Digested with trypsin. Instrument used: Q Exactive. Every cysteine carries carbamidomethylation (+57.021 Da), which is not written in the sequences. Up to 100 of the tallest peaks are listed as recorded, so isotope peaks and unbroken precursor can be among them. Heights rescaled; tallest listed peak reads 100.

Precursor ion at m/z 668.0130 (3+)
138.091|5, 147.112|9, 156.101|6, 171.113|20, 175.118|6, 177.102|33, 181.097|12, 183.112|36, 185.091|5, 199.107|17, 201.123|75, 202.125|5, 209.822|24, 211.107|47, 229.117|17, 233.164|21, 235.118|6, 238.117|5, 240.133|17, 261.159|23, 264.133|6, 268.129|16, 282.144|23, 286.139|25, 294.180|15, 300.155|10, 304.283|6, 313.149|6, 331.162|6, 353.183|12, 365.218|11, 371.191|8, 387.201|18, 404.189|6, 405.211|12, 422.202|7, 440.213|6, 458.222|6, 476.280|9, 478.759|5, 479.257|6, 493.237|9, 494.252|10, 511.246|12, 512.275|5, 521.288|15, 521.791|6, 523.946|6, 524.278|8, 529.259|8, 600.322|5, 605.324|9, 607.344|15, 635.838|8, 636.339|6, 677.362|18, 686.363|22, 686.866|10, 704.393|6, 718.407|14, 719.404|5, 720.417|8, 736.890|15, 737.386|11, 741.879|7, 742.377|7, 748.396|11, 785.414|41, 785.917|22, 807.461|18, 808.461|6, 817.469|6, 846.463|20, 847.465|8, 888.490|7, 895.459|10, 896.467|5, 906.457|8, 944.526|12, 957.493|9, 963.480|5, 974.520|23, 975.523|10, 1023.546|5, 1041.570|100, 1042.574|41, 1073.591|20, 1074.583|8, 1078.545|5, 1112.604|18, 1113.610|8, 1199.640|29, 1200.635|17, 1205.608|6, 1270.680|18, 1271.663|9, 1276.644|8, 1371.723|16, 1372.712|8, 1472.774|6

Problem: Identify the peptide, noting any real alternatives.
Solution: EVGFPTTASAPHSILEAFK (prob. 99%)

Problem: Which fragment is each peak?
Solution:
1041.57,y9+
201.12,a2+
211.11,b2-H2O+
785.41,y15++
1042.57,y9+ M+1
183.11,y3++
1199.64,y11+
286.14,b3+
282.14,int. PTT-H2O
686.36,y13++
785.92,y15++ M+1
171.11,int. PT-CO
677.36,y13-H2O++
1270.68,y12+
1112.60,y10+
807.46,y7+
1200.64,y11+ M+1
229.12,b2+
199.11,int. PT
1371.72,y13+
268.13,b3-H2O+
521.29,y9++
736.89,y14++
294.18,y2+
607.34,y5+
181.10,int. PT-H2O
944.53,y8+
365.22,y3+
737.39,y14++ M+1
300.16,int. PTT
686.87,y13++ M+1
147.11,y1+
635.84,y12++
371.19,int. PTTA
720.42,y6+
529.26,int. PTTASA
1113.61,y10+ M+1
331.16,int. TASA
808.46,y7+ M+1
521.79,y9++ M+1
1472.77,y14+
636.34,y12++ M+1
235.12,int. PH
458.22,int. PTTAS
600.32,y11++
1023.55,y9-H2O+
202.13,a2+ M+1

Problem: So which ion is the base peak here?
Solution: The annotation at m/z 1041.570 is y9+, which stands for the last 9 residues (PHSILEAFK), charge 1+.

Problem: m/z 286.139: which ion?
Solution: The peak at m/z 286.139 is b3+: the first 3 residues (EVG), charge 1+.

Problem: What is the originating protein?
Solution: 60S acidic ribosomal protein P0 (TGGT1_218410, A0A125YFP0), residues 229 to 247.

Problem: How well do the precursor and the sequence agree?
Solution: The theoretical value, m/z 668.0142, yields a relative error of -1.8 ppm.